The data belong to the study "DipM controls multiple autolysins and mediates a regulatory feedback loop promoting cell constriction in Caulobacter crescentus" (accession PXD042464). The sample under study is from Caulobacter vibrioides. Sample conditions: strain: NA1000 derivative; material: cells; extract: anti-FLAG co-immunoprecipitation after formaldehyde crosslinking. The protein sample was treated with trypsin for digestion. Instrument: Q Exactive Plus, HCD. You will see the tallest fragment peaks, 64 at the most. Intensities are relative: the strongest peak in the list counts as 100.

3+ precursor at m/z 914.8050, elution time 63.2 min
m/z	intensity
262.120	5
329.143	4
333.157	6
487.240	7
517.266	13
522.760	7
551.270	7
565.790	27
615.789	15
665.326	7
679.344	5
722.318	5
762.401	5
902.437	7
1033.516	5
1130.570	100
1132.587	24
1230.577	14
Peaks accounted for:
- 1130.570: y10
- 565.790: y10^2+
- 1230.577: b13
- 517.266: y9^2+
- 902.437: b9
- 333.157: b3
- 1033.516: y9
- 262.120: b2
- 762.401: y6
- 329.143: int(AAGE)
Ranked matches: {"FNAANAEAIAAGEVVALPPSSPEFIEK": 0.90}
Mods: none
Elemental formula: C124H192N30O40
Calculated mass: 2741.3912 Da
Intensity explained: 71%
Cleavages seen: 7 of 26
Source protein: 3-oxoacyl-(Acyl-carrier-protein) synthase III (CCNA_01509, A0A0H3C9K7)
Residues: 34-60
Protein's organism: Caulobacter vibrioides
Precursor neutral mass: 2741.393 Da